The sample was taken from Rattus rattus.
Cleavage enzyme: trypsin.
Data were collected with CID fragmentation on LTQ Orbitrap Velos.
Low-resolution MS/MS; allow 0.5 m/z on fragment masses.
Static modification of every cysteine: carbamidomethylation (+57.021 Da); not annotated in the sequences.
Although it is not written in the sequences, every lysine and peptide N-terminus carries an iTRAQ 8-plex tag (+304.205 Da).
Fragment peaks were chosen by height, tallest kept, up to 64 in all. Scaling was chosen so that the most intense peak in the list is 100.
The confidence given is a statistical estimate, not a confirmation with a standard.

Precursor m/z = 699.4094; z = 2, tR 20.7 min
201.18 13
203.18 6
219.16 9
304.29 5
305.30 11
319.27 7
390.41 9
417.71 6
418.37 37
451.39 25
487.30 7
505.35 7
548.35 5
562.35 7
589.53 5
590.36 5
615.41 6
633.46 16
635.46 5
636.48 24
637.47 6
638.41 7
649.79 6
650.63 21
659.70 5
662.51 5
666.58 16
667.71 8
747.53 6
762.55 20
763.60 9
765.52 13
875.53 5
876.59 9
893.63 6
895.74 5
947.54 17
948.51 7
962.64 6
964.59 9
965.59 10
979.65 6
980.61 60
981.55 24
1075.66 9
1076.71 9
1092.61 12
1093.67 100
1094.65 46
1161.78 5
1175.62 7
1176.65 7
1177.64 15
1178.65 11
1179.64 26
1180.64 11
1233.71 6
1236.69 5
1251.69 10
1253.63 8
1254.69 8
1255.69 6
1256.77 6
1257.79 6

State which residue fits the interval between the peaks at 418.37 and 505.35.
The residue mass of serine (S) is 87.03, which matches the gap of 86.98.

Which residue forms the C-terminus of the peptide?
It is lysine (K).

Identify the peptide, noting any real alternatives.
ISQEGQK (99%)

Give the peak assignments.
451.39  y1
636.48  y3
765.52  y4
893.63  y5
980.61  y6
418.37  b1
505.35  b2
633.46  b3
762.55  b4
947.54  b6
562.35  y2-NH3
747.53  y4-H2O
875.53  y5-H2O
876.59  y5-NH3
962.64  y6-H2O
487.30  b2-H2O
615.41  b3-H2O
390.41  a1
637.47  y3 isotope
763.60  b4 isotope
948.51  b6 isotope
981.55  y6 isotope

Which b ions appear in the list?
b1, b2, b3, b4 and b6.

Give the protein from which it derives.
Trifunctional enzyme subunit alpha, mitochondrial (Hadha, Q64428, Rattus norvegicus), residues 119 to 125; it is shared, with other genes numbering 1.

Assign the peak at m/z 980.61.
You are looking at y6 at m/z 980.61, which corresponds to the last 6 residues (SQEGQK), charge 1+.

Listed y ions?
y1, y3, y4, y5 and y6.